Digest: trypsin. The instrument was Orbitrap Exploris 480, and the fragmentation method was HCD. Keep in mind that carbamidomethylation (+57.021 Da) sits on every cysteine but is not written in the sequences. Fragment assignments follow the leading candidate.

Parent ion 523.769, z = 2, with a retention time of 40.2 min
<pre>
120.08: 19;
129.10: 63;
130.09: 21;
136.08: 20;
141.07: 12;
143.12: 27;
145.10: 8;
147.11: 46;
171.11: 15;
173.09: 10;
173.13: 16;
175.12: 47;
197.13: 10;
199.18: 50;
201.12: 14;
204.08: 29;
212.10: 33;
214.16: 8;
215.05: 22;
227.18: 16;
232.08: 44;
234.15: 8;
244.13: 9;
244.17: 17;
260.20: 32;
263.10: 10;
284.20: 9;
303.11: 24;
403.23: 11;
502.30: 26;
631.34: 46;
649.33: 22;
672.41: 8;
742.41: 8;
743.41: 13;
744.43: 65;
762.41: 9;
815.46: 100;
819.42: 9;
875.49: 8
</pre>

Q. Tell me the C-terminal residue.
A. Residue: arginine (R).

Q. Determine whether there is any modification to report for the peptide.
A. The answer is no.

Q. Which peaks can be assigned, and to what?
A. 175.12 is y1 | 403.23 is y3 | 502.30 is y4 | 631.34 is y5 | 744.43 is y6 | 815.46 is y7 | 232.08 is b2 | 303.11 is b3 | 204.08 is a2

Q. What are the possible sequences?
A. ACALEVIDR
Estimated probability: 99%

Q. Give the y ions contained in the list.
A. y1, y3, y4, y5, y6 and y7.

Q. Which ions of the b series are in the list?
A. b2 and b3.